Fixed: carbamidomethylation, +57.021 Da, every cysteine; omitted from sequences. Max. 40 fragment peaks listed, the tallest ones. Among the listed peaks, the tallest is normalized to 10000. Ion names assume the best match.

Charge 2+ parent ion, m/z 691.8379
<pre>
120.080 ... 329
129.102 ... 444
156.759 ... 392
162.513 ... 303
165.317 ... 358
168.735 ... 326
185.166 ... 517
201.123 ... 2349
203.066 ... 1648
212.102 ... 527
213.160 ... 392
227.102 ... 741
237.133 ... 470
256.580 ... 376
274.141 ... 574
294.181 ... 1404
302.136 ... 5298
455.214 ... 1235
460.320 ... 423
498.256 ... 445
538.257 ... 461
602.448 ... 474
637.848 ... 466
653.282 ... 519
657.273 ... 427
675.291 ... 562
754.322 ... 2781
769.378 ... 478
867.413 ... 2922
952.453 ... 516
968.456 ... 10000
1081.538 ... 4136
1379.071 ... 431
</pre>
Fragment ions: y2 +FK at 294.181 | y4 +EN[+0.9840] at 538.257 | y5 +D at 653.282 | y6 +T at 754.322 | y7 +L at 867.413 | y8 +T at 968.456 | y9 +I at 1081.538 | b2 +SD at 203.066 | b3 +V at 302.136 | y1-H2O at 129.102 | b5-H2O at 498.256 | a3 at 274.141 | int. VI-CO at 185.166 | int. VI at 213.160 | F immonium at 120.080
Best candidate: SDVITLTDEN[+0.9840]FK 0.98
Modified residues: deamidation on N10
Calculated mass: 1381.6613 Da
Error: -0.0 ppm
Intensity explained: 75%
Bond coverage: 8 of 11
Taxon: Trichoplusia ni
Precursor neutral mass: 1381.661 Da
Order taken from the database: S1-D2, E9-N10, F11-K12

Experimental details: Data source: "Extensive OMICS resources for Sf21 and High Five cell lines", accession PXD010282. The study's record names Spodoptera frugiperda and Trichoplusia ni. Recorded for this sample: strain: High Five; material: cells; extract: tryptic peptides, high pH reversed-phase prefractionated; method: MaxQuant Andromeda peak list, HCD FTMS. Protease used: trypsin. Fragment peaks have been charge-reduced to 1+ wherever their charge could be determined.